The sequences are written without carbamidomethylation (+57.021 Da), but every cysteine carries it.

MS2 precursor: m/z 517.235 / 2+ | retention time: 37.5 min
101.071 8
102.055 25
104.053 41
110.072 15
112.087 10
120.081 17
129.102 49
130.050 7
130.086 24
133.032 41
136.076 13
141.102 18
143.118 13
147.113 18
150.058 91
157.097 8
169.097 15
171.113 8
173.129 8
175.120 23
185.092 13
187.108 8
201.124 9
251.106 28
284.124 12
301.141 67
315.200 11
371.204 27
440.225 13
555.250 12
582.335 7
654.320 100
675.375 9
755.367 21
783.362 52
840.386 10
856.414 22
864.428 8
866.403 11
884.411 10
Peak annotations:
y1 +M: 150.06
y2 +T: 251.11
b3 +VDR: 371.20
b6 +PAD: 654.32
b7 +E: 783.36
b8 +T: 884.41
b8-H2O: 866.40
a2: 187.11
a7: 755.37
a8: 856.41
internal PA-CO: 141.10
internal PA: 169.10
internal PAD: 284.12
internal DRPA: 440.23
imm. E: 102.06
imm. M: 104.05
imm. R-NH3: 112.09
Proposed sequence: VDRPADETM
P(correct): 0.98
Bond coverage: 4 of 8 | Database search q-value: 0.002 | Precursor neutral mass: 1032.455 Da

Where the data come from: The biological material was derived from Arabidopsis thaliana. Enzymatic digestion was performed using trypsin. Spectra from Q Exactive Plus, fragmentation method HCD.